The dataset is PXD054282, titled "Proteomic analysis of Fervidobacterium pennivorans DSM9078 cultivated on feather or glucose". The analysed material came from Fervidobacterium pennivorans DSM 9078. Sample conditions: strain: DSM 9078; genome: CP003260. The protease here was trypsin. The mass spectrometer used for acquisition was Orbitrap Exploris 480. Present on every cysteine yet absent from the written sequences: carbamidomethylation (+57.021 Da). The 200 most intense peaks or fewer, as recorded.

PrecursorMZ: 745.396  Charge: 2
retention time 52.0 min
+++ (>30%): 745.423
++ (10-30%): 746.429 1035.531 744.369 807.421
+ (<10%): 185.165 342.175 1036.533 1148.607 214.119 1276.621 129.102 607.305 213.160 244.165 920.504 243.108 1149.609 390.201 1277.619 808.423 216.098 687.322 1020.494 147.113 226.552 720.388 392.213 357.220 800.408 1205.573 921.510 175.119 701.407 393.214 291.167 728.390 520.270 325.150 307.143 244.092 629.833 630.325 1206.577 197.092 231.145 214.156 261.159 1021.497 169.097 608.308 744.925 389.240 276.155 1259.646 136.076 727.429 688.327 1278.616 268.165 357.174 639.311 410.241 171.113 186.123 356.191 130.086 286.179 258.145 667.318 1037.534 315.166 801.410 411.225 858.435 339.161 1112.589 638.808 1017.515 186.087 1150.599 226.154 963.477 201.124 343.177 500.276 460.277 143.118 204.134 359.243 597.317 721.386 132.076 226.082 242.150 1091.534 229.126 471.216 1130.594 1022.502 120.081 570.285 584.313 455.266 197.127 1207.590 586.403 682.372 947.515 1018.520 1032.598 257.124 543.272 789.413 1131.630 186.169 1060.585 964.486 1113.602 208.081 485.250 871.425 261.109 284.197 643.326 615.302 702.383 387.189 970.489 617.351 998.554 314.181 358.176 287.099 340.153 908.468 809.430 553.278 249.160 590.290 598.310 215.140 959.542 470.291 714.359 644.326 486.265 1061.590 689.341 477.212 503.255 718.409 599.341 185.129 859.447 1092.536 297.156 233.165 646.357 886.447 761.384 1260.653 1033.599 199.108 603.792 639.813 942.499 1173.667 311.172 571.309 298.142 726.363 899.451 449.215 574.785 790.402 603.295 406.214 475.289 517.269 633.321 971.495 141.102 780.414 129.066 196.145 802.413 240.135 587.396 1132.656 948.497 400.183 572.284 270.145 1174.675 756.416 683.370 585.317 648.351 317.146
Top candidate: VNQIDISLSQTSGK [0.99]
Modifications: none; Monoisotopic mass: 1488.7784 Da; Explained intensity: 28%; Bond coverage: 12 of 13; Protein match: 5'-nucleotidase/2',3'-cyclic phosphodiesterase-like hydrolase (Ferpe_1001, H9UC67); Location: 270-283; Precursor neutral mass: 1488.777 Da; Order not shown by the fragments: V1-N2
Fragment ions: y(1) at 147.113 | y(2) at 204.134 | y(3) at 291.167 | y(4) at 392.213 | y(5) at 520.270 | y(6) at 607.305 | y(7) at 720.388 | y(8) at 807.421 | y(9) at 920.504 | y(10) at 1035.531 | y(11) at 1148.607 | b(2) at 214.119 | b(3) at 342.175 | b(5) at 570.285 | y(1)-H2O at 129.102 | y(1)-NH3 at 130.086 | y(7)-H2O at 702.383 | y(8)-H2O at 789.413 | y(10)-H2O at 1017.515 | y(12)-NH3 at 1259.646 | y(12)-H2O++ at 629.833 | y(12)-NH3++ at 630.325 | b(2)-NH3 at 197.092 | b(3)-NH3 at 325.150 | a(2) at 186.123 | a(3) at 314.181 | internal SQT at 317.146 | internal NQI at 356.191 | internal QID at 357.174 | internal NQID at 471.216 | b(3) M+1 at 343.177 | internal QID M+1 at 358.176 | y(6) M+1 at 608.308 | y(7) M+1 at 721.386 | y(8) M+1 at 808.423 | y(8) M+2 at 809.430 | y(9) M+1 at 921.510 | y(10)-H2O M+1 at 1018.520 | y(10) M+1 at 1036.533 | y(10) M+2 at 1037.534 | y(11) M+1 at 1149.609 | y(12)-NH3 M+1 at 1260.653